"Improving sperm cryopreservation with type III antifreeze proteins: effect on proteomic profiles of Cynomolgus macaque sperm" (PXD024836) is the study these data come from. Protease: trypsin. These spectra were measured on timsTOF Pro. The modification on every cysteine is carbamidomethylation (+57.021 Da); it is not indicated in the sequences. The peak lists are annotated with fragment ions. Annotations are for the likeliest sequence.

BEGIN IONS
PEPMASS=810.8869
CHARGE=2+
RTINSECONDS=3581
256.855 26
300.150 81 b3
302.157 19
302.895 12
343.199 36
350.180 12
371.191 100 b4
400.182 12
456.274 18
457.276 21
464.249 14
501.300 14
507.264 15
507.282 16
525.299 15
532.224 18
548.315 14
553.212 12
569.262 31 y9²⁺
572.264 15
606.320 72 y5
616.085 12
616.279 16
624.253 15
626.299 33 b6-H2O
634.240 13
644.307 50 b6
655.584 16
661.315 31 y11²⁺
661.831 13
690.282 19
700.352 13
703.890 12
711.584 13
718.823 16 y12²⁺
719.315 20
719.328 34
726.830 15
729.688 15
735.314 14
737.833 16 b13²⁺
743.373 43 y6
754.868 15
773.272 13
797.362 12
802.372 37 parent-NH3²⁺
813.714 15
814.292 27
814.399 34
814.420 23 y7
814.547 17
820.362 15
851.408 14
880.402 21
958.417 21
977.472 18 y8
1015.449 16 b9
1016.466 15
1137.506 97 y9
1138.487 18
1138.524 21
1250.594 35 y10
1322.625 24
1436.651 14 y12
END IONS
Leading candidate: LADALCYAHTFNPK
Confidence: 99%
Molecular formula: C73H109N19O21S
Calculated monoisotopic mass: 1619.7766 Da
Precursor mass error: -10.7 ppm
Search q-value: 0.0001
Neutral mass: 1619.759 Da
Peptide ends: one end was not made by the enzyme
Order taken from the database: L1-A2, T10-P13